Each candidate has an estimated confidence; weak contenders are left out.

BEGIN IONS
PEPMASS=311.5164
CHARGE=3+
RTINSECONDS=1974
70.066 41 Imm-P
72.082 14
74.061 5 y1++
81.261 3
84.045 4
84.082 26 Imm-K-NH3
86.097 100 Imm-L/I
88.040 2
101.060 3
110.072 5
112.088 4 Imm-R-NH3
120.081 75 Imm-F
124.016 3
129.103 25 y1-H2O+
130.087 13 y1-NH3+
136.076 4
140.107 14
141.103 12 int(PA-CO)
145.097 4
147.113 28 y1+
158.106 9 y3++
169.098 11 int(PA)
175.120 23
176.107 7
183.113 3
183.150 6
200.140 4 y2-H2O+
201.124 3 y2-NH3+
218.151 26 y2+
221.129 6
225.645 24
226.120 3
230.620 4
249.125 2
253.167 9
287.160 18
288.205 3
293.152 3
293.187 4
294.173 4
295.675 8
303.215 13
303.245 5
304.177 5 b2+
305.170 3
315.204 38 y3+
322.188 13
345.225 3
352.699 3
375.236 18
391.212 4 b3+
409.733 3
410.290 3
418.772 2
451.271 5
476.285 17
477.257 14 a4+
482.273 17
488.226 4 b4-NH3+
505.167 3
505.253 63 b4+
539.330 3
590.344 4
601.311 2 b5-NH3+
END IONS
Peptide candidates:
1) FRSNLPAK (very high, 99%)
Formula: C42H69N13O11
Precursor error: +3.7 ppm
Share of listed intensity explained: 63%
Bonds covered: 6 of 7
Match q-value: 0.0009
Species: Homo sapiens
Precursor neutral mass: 931.527 Da
Residues whose order the peaks leave open: F1-R2

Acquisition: In terms of species, the sample is from Homo sapiens. Recorded for this sample: strain: U2OS; material: cells (histone gel bands from total extract). Digestion of the proteins employed trypsin. The instrument was Q Exactive HF, and the fragmentation method was HCD.